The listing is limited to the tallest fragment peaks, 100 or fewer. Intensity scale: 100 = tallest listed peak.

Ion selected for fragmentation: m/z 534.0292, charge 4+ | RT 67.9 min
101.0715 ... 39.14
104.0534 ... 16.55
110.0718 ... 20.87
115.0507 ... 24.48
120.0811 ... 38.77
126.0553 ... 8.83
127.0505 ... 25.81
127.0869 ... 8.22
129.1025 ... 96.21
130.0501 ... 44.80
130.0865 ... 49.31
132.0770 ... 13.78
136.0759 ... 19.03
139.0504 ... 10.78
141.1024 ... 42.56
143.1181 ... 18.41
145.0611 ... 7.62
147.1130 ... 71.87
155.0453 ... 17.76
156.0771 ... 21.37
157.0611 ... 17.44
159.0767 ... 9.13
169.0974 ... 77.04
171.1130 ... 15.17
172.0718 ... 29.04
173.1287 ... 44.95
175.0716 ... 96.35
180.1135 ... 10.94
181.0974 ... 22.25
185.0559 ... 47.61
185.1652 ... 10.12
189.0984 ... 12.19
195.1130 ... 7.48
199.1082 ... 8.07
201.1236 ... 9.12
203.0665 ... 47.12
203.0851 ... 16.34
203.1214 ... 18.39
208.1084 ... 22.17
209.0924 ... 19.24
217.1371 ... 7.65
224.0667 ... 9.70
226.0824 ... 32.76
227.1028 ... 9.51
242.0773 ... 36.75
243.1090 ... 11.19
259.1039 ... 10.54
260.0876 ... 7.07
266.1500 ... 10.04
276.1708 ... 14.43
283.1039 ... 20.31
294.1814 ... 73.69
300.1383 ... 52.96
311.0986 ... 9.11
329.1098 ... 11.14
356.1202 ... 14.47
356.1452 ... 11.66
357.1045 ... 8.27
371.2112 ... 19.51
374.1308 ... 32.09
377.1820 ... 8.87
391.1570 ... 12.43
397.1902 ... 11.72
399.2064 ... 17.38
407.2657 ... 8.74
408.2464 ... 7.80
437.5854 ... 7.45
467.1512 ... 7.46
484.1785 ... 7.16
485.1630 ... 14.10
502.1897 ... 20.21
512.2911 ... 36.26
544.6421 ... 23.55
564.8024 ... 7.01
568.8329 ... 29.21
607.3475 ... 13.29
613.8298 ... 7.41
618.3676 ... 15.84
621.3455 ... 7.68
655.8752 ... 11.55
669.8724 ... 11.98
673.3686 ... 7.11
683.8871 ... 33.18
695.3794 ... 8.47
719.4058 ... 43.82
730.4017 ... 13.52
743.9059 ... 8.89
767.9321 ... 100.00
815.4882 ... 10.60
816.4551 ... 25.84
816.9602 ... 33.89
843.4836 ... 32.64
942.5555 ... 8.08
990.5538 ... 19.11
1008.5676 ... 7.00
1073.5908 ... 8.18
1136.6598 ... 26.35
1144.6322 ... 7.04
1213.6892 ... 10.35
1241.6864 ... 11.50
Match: DSGNQPPAMVPRKGQYIFK (confidence 99%)
Molecular formula: C95H149N27O27S | Mass error: +1.9 ppm | Cleavages seen: 12 of 18 | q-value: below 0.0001 | Taxon: Mus musculus | Order not fixed by the main ion series: D1-S2, P11-Y16
Annotated peaks: 147.11 y1; 294.18 y2; 407.27 y3; 1136.66 y9; 568.83 y9^2; 618.37 y10^2; 683.89 y11^2; 719.41 y12^2; 767.93 y13^2; 512.29 y13^3; 816.46 y14^2; 544.64 y14^3; 203.07 b2; 260.09 b3; 374.13 b4; 502.19 b5; 129.10 y1-H2O; 130.09 y1-NH3; 276.17 y2-H2O; 185.06 b2-H2O; 242.08 b3-H2O; 356.12 b4-H2O; 357.10 b4-NH3; 484.18 b5-H2O; 485.16 b5-NH3; 175.07 a2; 127.05 internal SG-H2O; 141.10 internal PA-CO; 145.06 internal SG; 169.10 internal PA; 172.07 internal GN; 195.11 internal PP; 203.09 internal AM; 243.11 internal NQ; 259.10 internal SGN; 266.15 internal PPA; 300.14 internal PAM; 397.19 internal PPAM; 399.21 internal PAMV; 730.40 internal PRKGQY; 101.07 immonium Q; 104.05 immonium M; 120.08 immonium F; 136.08 immonium Y; 816.96 y14^2 13C

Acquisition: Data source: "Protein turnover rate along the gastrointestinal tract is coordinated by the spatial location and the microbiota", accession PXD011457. Species of origin: Mus musculus. Experimental condition: fraction: SAX fraction pH 11. The proteins underwent trypsin digestion. The fragmentation method was HCD.